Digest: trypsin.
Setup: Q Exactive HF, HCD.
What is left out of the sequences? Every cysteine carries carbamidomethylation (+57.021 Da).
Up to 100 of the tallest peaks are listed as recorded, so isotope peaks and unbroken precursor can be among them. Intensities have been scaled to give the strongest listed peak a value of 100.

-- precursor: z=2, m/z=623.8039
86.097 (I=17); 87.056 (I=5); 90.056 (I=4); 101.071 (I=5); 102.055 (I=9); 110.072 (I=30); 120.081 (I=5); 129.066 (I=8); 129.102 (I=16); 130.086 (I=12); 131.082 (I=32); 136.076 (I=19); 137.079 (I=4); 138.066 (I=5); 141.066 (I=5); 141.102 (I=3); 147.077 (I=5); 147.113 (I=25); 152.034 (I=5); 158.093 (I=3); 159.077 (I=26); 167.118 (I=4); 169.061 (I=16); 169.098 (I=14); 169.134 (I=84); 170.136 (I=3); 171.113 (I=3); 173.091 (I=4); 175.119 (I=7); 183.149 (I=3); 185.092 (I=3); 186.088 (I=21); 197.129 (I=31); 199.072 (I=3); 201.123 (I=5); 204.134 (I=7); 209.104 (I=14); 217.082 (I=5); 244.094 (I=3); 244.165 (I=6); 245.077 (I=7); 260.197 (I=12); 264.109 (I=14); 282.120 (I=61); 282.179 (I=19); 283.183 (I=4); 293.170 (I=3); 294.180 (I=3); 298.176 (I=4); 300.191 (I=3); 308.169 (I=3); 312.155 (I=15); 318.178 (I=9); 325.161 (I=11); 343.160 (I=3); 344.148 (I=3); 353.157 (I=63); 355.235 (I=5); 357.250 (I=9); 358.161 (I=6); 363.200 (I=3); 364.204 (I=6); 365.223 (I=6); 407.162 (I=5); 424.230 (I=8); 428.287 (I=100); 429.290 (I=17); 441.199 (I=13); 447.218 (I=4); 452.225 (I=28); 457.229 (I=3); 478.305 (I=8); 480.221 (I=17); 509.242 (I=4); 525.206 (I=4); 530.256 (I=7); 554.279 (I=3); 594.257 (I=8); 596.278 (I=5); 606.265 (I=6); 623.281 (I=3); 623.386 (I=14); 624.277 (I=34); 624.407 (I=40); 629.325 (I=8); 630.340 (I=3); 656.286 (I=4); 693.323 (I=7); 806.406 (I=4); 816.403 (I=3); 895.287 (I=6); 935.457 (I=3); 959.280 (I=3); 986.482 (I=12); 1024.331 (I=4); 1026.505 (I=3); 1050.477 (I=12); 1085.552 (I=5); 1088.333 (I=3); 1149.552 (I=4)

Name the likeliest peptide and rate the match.
PVDEIVM(ox)ENGK
Conf.: 0.99

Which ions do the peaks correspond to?
147.113 y1, 204.134 y2, 318.178 y3, 447.218 y4, 594.257 y5, 693.323 y6, 806.406 y7, 935.457 y8, 1050.477 y9, 1149.552 y10, 197.129 b2, 312.155 b3, 441.199 b4, 554.279 b5, 129.102 y1-H2O, 130.086 y1-NH3, 530.256 y5-CH4SO, 629.325 y6-CH4SO, 986.482 y9-CH4SO, 1085.552 y10-CH4SO, 169.134 a2, 344.148 int VDE, 358.161 int DEI, 457.229 int VDEI, 86.097 L/I immonium, 87.056 N immonium, 102.055 E immonium, 170.136 a2 isotope